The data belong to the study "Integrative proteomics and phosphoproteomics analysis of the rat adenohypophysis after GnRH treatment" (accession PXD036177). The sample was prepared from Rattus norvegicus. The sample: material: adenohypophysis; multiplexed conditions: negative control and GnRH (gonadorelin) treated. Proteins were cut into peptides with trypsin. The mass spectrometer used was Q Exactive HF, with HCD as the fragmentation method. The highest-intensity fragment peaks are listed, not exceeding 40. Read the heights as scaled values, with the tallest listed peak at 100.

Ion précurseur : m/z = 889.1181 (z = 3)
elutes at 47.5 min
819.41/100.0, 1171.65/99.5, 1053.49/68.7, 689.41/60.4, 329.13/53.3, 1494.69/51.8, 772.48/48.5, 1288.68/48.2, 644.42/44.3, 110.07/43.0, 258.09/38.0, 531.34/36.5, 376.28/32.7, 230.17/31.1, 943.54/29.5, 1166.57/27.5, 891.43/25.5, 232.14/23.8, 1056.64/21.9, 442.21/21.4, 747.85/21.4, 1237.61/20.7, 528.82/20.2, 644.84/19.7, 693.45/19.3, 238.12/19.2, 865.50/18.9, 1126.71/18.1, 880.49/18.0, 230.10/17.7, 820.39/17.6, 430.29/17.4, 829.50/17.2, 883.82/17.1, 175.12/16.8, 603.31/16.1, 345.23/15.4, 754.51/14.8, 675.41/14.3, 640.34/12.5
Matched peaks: 175.12 [y1 +R], 232.14 [y2 +G], 345.23 [y3 +I], 603.31 [y5 +EE], 1053.49 [y9], 1166.57 [y10 +L], 1237.61 [y11 +A], 1494.69 [y13 +PC(cam)], 747.85 [y13++], 430.29 [b2 +(tmt)-TV], 531.34 [b3 +T], 644.42 [b4 +L], 772.48 [b5 +Q], 829.50 [b6 +G], 943.54 [b7 +N], 1056.64 [b8 +L], 1171.65 [b9 +D], 230.10 [int(PC(cam)-CO)], 258.09 [int(PC(cam))], 329.13 [int(PC(cam)A)], 442.21 [int(PC(cam)AL)], 230.17 [whole tag]
Candidate: (tmt)-TVTLQGNLDPC(cam)ALYASEEEIGR
Posterior probability: 99%
Elemental formula: C111[13C]4H186N29[15N]O40S
Theoretical neutral mass: 2664.3268 Da
Mass error: +2.1 ppm
Intensity explained: 59%
From protein: Uroporphyrinogen decarboxylase (Urod, A0A9K3Y7K6)
Position in protein: 298-319
Species: Rattus norvegicus
Stretches of unproven order: T1-V2, P10-C11, Y14-E17